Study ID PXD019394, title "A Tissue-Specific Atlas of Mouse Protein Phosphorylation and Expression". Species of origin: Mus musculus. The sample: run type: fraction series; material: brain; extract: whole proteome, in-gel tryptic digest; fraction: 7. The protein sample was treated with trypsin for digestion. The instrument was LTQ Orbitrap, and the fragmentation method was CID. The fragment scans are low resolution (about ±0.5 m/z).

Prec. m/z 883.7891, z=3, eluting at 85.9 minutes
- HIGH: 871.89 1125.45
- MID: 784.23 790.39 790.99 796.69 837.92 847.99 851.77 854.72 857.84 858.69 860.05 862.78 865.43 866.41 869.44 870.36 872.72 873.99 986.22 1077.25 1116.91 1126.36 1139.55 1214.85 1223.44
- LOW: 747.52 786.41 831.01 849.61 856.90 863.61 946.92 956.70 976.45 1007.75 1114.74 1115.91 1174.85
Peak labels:
y19^2 1125.45
b20^2 1223.44
y7 747.52
y9 976.45
Proposed peptide: FDHPFLFIIFEEHTQSPIFVGK with an M+1 precursor
Conf.: possible
Next best: none in contention
Neutral mass: 2648.345 Da (M+1 peak)